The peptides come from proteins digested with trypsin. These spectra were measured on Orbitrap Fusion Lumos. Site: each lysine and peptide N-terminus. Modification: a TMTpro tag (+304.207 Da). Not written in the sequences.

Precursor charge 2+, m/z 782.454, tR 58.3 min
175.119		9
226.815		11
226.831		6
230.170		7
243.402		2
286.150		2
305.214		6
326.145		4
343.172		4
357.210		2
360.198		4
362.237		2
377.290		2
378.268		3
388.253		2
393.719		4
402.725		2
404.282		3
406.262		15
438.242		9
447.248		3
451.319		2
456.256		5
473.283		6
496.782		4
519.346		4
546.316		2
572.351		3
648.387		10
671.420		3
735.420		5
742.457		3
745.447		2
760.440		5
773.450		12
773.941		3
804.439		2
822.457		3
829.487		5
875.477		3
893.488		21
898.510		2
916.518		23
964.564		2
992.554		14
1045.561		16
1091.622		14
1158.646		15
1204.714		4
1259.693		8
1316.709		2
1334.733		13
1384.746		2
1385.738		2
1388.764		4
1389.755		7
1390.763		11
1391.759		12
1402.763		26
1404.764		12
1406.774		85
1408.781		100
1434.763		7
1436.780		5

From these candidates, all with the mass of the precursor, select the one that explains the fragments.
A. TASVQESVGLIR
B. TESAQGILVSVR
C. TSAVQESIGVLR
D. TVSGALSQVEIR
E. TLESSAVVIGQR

E: TLESSAVVIGQR.

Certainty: 0.99
Annotated peaks: {"175.119": "y1+", "286.150": "y2-NH3+", "305.214": "intact tag", "343.172": "y3-NH3+", "357.210": "SAVV internal", "360.198": "y3+", "378.268": "a1+", "406.262": "b1+", "456.256": "y4-NH3+", "473.283": "y4+", "519.346": "b2+", "572.351": "y5+", "648.387": "b3+", "671.420": "y6+", "735.420": "b4+", "742.457": "y7+", "773.450": "precursor-H2O++", "773.941": "precursor-NH3++", "804.439": "b5-H2O+", "822.457": "b5+", "829.487": "y8+", "875.477": "b6-H2O+", "893.488": "b6+", "898.510": "y9-H2O+", "916.518": "y9+", "964.564": "a7+", "992.554": "b7+", "1045.561": "y10+", "1091.622": "b8+", "1158.646": "y11+", "1204.714": "b9+"}